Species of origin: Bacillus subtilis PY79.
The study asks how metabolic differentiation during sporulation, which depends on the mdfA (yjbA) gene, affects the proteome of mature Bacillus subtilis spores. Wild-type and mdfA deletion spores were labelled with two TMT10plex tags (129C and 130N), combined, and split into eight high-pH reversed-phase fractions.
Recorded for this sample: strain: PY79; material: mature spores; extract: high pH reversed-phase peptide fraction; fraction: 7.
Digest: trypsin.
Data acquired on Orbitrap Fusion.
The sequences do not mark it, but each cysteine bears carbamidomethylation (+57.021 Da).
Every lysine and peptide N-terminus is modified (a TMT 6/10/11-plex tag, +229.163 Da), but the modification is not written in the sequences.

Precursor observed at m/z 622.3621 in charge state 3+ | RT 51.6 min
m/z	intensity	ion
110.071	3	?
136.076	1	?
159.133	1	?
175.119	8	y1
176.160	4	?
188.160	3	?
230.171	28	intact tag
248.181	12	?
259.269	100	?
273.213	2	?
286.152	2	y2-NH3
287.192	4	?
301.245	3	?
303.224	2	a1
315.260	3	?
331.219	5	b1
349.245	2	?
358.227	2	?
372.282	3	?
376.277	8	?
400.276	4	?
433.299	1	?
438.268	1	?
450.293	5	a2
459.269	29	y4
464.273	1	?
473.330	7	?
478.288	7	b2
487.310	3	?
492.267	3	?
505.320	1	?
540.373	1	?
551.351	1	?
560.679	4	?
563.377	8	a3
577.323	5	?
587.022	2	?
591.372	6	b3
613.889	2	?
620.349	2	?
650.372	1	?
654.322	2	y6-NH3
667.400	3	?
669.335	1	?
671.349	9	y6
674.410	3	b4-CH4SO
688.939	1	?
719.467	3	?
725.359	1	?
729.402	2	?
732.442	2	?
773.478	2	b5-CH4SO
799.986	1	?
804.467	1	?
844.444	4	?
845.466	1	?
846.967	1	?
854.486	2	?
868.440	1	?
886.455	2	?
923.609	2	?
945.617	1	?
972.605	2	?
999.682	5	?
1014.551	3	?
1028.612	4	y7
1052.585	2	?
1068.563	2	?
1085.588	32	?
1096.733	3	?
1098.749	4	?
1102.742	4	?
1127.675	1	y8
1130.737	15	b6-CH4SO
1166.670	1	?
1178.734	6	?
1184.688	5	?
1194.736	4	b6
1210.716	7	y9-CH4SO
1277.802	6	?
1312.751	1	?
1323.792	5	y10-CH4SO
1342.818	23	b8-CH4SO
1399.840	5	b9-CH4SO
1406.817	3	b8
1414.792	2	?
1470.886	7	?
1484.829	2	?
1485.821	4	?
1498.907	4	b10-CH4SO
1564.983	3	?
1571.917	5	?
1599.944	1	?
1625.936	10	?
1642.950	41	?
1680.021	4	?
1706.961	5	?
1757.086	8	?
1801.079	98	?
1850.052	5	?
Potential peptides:
1. TFIM(+15.99)VKPDGVQR | 0.90
Mods: oxidation on M4
Chemical formula: C78[13C]8H143N19[15N]2O22S
Calculated monoisotopic mass: 1864.0646 Da
Mass error: -0.1 ppm
Bond coverage: 8 of 11
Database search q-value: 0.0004
Source protein: Nucleoside diphosphate kinase (ndk, P31103)
Position in protein: 5-16
Organism: Bacillus subtilis
Residues whose order the peaks leave open: P7-D8, G9-Q11